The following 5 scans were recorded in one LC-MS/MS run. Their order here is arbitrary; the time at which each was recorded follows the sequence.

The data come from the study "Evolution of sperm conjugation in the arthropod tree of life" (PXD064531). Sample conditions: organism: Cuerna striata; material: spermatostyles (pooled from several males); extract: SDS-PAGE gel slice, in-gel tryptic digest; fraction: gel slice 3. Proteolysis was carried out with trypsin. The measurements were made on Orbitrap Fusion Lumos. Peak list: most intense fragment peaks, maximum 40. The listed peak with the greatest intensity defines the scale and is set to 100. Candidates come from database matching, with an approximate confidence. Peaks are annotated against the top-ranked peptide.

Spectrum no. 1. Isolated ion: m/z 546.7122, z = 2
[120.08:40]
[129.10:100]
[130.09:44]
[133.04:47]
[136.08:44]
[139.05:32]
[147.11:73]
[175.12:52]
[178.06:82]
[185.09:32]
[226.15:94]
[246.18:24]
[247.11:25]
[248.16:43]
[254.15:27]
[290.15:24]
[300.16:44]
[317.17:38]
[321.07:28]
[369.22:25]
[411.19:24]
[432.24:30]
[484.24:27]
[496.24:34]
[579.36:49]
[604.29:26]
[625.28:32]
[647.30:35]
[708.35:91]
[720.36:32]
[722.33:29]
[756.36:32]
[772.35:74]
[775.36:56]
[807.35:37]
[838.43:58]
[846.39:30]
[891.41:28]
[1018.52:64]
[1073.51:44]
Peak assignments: y1 (147.11), y2 (248.16), y4 (496.24), y5 (625.28), y6 (772.35), b2 (321.07), y1-H2O (129.10), y1-NH3 (130.09), y6-CH4SO (708.35), a1 (133.04), F immonium (120.08)
First choice: C(cam)C(cam)FETM(ox)TK
Estimated confidence: 0.99
Retention time: 44.8 min

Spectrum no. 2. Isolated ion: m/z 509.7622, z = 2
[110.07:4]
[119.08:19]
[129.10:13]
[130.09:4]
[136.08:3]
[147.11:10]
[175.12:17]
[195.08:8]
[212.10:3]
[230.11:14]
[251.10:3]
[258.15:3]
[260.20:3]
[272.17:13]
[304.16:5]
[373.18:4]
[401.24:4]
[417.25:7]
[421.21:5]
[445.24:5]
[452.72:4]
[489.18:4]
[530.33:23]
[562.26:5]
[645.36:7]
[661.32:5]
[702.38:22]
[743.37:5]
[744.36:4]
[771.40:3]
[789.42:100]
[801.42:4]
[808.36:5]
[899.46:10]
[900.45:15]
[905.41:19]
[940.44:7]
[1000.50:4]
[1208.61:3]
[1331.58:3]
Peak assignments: y1 (175.12), y2 (304.16), y3 (417.25), y4 (530.33), y5 (645.36), y6 (702.38), y7 (789.42), b2 (230.11), y7-H2O (771.40), y8-H2O (899.46), y8-NH3 (900.45), b2-H2O (212.10), int(SGDL) (373.18)
First choice: TQSGDLIER
Estimated confidence: 0.99
Retention time: 39.9 min

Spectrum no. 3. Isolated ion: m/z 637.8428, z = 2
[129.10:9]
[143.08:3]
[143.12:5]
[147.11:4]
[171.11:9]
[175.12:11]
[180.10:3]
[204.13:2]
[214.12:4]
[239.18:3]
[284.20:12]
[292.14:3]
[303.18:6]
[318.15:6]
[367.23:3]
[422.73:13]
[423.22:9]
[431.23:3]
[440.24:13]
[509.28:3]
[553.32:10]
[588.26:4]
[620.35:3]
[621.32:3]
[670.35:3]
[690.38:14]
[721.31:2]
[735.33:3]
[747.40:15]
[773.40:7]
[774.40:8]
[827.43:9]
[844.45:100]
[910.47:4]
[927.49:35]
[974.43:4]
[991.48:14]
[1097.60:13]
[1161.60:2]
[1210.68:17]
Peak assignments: y1 (175.12), y2 (303.18), y3 (440.24), y4 (553.32), y5 (690.38), y6 (747.40), y7 (844.45), y7^2 (422.73), y8 (991.48), y10 (1161.60), b2 (171.11), b3 (284.20), b4 (431.23), y7-NH3 (827.43), y8-CH4SO (927.49), y10-CH4SO (1097.60), b4-CH4SO (367.23), a2 (143.12), int(PGH) (292.14), int(GIM(ox)) (318.15), int(PGHIHQ) (670.35)
First choice: IGIM(ox)PGHIHQR
Estimated confidence: 0.99
Retention time: 36.5 min

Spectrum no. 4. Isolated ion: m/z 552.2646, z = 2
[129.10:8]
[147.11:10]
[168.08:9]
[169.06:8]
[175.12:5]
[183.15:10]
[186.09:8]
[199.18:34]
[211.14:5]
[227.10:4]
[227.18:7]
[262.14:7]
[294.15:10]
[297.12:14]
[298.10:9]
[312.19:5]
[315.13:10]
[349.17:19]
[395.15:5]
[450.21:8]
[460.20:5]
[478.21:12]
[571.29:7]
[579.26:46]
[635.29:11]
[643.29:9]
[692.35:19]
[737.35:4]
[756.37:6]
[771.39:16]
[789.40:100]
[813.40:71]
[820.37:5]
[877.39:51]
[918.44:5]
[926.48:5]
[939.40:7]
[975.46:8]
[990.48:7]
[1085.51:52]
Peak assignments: y1 (147.11), y2 (262.14), y3 (349.17), y4 (478.21), y5 (579.26), y6 (692.35), y7 (789.40), y8 (918.44), y9 (975.46), b2 (186.09), b3 (315.13), y1-H2O (129.10), y4-H2O (460.20), y7-H2O (771.39), b2-H2O (168.08), b2-NH3 (169.06), b3-H2O (297.12), b3-NH3 (298.10), b4-NH3 (395.15), b7-H2O (737.35), b9-H2O (939.40), int(PL-CO) (183.15), int(PL) (211.14), int(EP) (227.10), int(PLT) (312.19), int(PLTESD) (643.29)
First choice: QGEPLTESDK
Estimated confidence: 0.99
Likely interfering peptide: IIGGQNAAM(ox)GR (2+, m/z 552.28): y1 (175.12), b2 (227.18), y4 (450.21), y6 (635.29), y8 (820.37), y9 (877.39), y10 (990.48)
Retention time: 31.4 min

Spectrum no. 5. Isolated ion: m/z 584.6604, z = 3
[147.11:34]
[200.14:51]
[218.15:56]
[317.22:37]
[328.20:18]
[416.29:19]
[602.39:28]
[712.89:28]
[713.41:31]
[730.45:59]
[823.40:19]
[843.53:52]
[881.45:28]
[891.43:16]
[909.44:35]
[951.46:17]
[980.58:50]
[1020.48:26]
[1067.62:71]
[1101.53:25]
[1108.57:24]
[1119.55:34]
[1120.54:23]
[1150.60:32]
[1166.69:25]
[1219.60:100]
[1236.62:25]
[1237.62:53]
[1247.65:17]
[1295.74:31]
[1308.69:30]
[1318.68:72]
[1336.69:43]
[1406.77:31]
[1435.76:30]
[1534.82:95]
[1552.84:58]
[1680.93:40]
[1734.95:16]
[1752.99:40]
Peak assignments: y1 (147.11), y2 (218.15), y3 (317.22), y4 (416.29), y6 (602.39), y7 (730.45), y8 (843.53), y9 (980.58), y10 (1067.62), y11 (1166.69), y12 (1295.74), y13^2 (712.89), y14 (1552.84), y15 (1680.93), b2 (200.14), b3 (328.20), b8 (909.44), b10 (1150.60), b11 (1237.62), b12 (1336.69), b13 (1435.76), b14 (1534.82), y13-H2O (1406.77), b8-H2O (891.43), b11-H2O (1219.60), b12-H2O (1318.68), a8 (881.45), a12 (1308.69)
First choice: AKQEEVSHIQSVVVAK
Estimated confidence: 0.99
Retention time: 44.8 min